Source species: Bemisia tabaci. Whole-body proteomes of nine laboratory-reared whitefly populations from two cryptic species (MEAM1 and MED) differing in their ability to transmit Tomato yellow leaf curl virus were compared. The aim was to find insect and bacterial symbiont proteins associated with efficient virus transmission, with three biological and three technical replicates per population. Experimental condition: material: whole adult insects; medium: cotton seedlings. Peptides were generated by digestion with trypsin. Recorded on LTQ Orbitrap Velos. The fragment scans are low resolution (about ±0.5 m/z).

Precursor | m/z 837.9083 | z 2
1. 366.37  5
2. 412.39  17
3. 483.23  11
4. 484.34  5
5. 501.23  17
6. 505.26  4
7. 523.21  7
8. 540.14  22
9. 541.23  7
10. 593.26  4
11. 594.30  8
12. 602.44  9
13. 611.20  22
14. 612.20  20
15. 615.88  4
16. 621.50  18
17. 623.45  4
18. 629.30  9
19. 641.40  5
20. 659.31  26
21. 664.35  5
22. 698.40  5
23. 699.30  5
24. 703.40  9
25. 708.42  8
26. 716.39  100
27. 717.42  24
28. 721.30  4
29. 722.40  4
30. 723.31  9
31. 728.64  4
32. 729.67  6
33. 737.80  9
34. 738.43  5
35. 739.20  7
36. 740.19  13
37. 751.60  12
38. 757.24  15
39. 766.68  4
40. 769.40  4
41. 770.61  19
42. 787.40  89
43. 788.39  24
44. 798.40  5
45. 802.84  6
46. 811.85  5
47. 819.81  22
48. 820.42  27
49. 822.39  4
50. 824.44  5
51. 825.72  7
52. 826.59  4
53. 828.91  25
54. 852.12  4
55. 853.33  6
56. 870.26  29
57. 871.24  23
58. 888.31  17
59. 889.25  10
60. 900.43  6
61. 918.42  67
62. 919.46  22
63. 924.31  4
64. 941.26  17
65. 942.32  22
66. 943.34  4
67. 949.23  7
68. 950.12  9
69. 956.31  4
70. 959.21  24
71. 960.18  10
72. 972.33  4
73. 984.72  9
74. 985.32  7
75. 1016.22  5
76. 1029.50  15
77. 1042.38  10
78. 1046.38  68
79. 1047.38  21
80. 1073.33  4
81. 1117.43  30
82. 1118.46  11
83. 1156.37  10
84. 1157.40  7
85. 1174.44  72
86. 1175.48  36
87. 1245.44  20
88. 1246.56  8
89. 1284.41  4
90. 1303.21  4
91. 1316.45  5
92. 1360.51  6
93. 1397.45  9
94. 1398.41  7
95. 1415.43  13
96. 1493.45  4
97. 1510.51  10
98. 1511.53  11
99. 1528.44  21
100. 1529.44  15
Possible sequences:
- EANDAGAQMAGGTQLIK (secure)
Modified residues: none
Chemical formula: C68H115N21O26S
Monoisotopic mass: 1673.8043 Da
Bond coverage: 14 of 16
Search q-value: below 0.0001
Protein match: Mitochondrial ribosomal protein L1 (BEMITA_LOCUS12161, A0A9P0AKY8)
Residues: 168-184
Species: Bemisia tabaci
Precursor neutral mass: 1673.802 Da
Annotation: 501.23 (y4+); 602.44 (y5+); 659.31 (y6+); 716.39 (y7+); 787.40 (y8+); 918.42 (y9+); 1046.38 (y10+); 1117.43 (y11+); 1174.44 (y12+); 1245.44 (y13+); 1360.51 (y14+); 737.80 (y15++); 629.30 (b7+); 757.24 (b8+); 888.31 (b9+); 959.21 (b10+); 1016.22 (b11+); 1073.33 (b12+); 1415.43 (b15+); 1528.44 (b16+); 698.40 (y7-H2O+); 699.30 (y7-NH3+); 769.40 (y8-H2O+); 900.43 (y9-H2O+); 540.14 (b6-H2O+); 611.20 (b7-H2O+); 739.20 (b8-H2O+); 740.19 (b8-NH3+); 870.26 (b9-H2O+); 941.26 (b10-H2O+); 942.32 (b10-NH3+); 1284.41 (b14-H2O+); 1397.45 (b15-H2O+); 1510.51 (b16-H2O+); 1511.53 (b16-NH3+); 483.23 (y4-H2O+ or b5-H2O+); 1156.37 (b13-H2O+ or y12-H2O+); 828.91 (precursor-H2O++); 717.42 (y7+ M+1); 788.39 (y8+ M+1); 889.25 (b9+ M+1); 919.46 (y9+ M+1); 943.34 (b10-NH3+ M+1); 960.18 (b10+ M+1); 1047.38 (y10+ M+1); 1118.46 (y11+ M+1); 1175.48 (y12+ M+1); 1246.56 (y13+ M+1); 1529.44 (b16+ M+1)